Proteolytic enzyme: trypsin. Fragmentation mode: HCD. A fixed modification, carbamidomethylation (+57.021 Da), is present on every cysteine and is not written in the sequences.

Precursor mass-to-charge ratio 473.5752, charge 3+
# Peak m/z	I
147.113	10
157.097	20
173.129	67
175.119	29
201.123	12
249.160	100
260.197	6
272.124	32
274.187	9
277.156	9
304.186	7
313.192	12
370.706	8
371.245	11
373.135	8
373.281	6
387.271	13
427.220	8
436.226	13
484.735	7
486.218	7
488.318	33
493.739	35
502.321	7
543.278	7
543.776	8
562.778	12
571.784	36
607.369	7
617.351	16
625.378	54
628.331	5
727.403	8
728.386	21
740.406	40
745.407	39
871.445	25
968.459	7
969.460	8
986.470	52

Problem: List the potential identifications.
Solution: YIGVDMDHTLVR
Match probability: 99%

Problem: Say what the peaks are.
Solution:
y1 175.119
y2 274.187
y3 387.271
y4 488.318
y5 625.378
y5++ 313.192
y6 740.406
y6++ 370.706
y7 871.445
y7++ 436.226
y8 986.470
y8++ 493.739
y9++ 543.278
y10++ 571.784
y11++ 628.331
b2 277.156
y5-H2O 607.369
y5-H2O++ 304.186
y7-H2O++ 427.220
y8-H2O 968.459
y8-H2O++ 484.735
y10-H2O++ 562.778
a2 249.160
internal-GV 157.097
internal-GVD 272.124
y9++ isotope 543.776
y8-H2O isotope 969.460